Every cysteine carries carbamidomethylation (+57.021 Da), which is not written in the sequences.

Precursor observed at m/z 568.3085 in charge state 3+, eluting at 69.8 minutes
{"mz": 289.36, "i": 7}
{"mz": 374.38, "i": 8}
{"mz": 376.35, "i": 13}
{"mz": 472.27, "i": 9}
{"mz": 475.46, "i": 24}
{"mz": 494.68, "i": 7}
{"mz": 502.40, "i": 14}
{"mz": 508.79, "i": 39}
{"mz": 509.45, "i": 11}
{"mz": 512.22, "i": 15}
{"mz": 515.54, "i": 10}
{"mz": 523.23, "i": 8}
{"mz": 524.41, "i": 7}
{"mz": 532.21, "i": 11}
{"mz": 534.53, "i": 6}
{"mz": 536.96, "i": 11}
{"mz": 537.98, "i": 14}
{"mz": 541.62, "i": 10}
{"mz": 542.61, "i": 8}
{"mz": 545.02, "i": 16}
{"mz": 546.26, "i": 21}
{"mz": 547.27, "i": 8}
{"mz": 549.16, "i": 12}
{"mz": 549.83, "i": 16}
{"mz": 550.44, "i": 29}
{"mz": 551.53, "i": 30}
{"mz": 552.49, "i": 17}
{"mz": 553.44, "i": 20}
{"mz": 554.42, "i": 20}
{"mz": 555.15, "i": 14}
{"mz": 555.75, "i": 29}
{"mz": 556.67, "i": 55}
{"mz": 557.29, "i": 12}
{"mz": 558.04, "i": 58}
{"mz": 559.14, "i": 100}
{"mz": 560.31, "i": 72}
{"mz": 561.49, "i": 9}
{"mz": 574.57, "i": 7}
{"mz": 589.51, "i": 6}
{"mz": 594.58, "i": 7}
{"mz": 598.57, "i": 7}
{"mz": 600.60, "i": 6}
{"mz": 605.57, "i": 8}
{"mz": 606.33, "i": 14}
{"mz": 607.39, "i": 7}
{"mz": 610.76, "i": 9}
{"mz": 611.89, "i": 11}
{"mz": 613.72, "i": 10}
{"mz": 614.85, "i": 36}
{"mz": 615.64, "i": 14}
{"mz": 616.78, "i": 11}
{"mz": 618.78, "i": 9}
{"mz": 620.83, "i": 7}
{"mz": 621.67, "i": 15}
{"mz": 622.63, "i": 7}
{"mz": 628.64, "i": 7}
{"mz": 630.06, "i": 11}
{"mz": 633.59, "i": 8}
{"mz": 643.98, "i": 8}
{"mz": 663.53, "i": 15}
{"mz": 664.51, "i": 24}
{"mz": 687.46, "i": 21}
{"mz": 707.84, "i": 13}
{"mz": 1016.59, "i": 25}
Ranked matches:
  AQLTSSSGGNIIVVSNR, good
Modified residues: none; Calculated monoisotopic mass: 1701.9010 Da; Error: +1.6 ppm; Explained intensity: 28%; Protein: Alpha,alpha-trehalose-phosphate synthase [UDP-forming] 56 kDa subunit (TPS1, Q00764); Position in protein: 8-24; Organism: Saccharomyces cerevisiae; Measured neutral mass: 1701.904 Da
What each peak is:
- y2, 289.36
- y3, 376.35
- y4, 475.46
- b11 2+, 508.79
- b12-H2O 2+, 556.67
- y11 2+, 558.04
- y5, 574.57
- b13 2+, 614.85
- b14 2+, 664.51
- y6, 687.46
- b11, 1016.59

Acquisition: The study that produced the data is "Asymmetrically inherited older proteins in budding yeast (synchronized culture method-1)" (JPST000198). Sample species: Saccharomyces cerevisiae. Experimental condition: material: mother cells; treatment: alpha-factor synchronization; time: one cell cycle after G1 release; fraction: fraction 24. Digestion: trypsin. Acquisition instrument: LTQ Orbitrap. Fragments were measured at unit resolution, so match them within 0.5 m/z.